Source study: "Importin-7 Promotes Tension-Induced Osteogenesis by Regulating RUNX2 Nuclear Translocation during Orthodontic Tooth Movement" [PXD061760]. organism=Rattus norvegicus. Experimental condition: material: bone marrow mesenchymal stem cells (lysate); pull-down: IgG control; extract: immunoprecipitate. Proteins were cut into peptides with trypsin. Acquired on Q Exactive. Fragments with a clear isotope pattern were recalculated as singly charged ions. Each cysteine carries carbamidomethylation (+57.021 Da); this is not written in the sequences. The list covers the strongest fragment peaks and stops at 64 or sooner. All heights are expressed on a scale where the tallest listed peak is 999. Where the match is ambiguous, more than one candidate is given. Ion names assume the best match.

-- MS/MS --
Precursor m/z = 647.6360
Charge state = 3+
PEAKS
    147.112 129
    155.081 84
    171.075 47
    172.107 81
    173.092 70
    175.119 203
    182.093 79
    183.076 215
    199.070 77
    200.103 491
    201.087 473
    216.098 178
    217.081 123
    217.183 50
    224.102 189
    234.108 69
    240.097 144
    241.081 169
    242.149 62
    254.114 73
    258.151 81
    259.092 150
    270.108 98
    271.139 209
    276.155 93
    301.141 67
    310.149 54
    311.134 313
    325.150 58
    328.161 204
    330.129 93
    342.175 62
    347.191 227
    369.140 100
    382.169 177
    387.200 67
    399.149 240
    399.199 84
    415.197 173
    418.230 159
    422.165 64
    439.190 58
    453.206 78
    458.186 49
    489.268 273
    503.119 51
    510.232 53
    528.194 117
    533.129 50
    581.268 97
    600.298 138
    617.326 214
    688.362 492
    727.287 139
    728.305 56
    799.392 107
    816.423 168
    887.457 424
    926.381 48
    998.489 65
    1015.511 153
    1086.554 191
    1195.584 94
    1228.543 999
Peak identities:
y1: 147.112
a2: 171.075
b2: 199.070
b3: 270.108
internal AQA: 271.139
y2: 276.155
internal QAQ: 328.161
internal AEE: 330.129
internal AQAA: 342.175
y3: 347.191
b4: 399.149
internal QAQA: 399.199
y4: 418.230
internal AEEQ: 458.186
y5: 489.268
b5: 528.194
y6-NH3: 600.298
y6: 617.326
y7: 688.362
b7: 727.287
y8-NH3: 799.392
y8: 816.423
y9: 887.457
b9: 926.381
y10-NH3: 998.489
y10: 1015.511
y11: 1086.554
Proposed peptide: [Gln->pyro-Glu]-QSAEEQAQAQAQAQAAAEK
Certainty: 0.99
Modifications: cyclisation to pyroglutamate on the N-terminus
Matched intensity: 43%
Bond coverage: 16 of 18
Organism: Rattus norvegicus
Observed mass: 1939.886 Da